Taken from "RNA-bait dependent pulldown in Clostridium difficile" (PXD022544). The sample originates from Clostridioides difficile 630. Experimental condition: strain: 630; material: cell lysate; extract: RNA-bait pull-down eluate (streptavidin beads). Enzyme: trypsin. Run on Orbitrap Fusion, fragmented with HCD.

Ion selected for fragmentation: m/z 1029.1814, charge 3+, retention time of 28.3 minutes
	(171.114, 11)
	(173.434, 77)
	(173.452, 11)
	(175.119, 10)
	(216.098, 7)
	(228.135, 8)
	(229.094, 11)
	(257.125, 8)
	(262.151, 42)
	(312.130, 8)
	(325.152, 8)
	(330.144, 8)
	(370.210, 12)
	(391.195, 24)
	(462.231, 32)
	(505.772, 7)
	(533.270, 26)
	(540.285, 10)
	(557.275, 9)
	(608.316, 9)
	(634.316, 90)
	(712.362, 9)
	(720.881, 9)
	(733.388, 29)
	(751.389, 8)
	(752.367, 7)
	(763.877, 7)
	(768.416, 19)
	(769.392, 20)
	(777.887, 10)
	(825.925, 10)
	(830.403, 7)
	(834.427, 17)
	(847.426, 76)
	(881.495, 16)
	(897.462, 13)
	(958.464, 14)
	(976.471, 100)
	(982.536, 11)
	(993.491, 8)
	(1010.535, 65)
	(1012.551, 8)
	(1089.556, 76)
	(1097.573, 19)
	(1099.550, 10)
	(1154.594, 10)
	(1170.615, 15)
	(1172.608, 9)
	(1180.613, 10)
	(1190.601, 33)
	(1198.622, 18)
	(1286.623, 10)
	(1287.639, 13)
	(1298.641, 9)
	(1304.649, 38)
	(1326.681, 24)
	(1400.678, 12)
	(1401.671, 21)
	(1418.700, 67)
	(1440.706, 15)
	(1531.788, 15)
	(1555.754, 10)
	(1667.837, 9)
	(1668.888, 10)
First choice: LGAQQNRLESTQNNLNNTLENVTAAESR, probability 0.50; else LGAQQNRLESTQNNLNNTIENVTAAESR, probability 0.50
Explained peaks (first sequence):
  976.471 y9
  634.316 y6
  847.426 y8
  1089.556 y10
  1418.700 y13
  1010.535 b9
  262.151 y2
  1304.649 y12
  1190.601 y11
  462.231 y4
  733.388 y7
  533.270 y5
  391.195 y3
  1326.681 b12
  1401.671 y13-17
  768.416 b7
  1097.573 b10
  1198.622 b11
  834.427 b15^2
  881.495 b8
  1531.788 y14
  1440.706 b13
  958.464 y9-18
  370.210 b4
  1400.678 y13-18
  171.114 b2
  229.094 internal NN
  540.285 b10-18^2
  175.119 y1
  825.925 b15-17^2
  777.887 b14^2
  1180.613 b11-18
  1286.623 y12-18
  1172.608 y11-18
  1667.837 b15
  257.125 internal QQ
  312.130 internal NNT-18
  330.144 internal NNT
  751.389 b7-17
  228.135 internal NL
  830.403 y8-17
  505.772 b9^2
  216.098 internal NT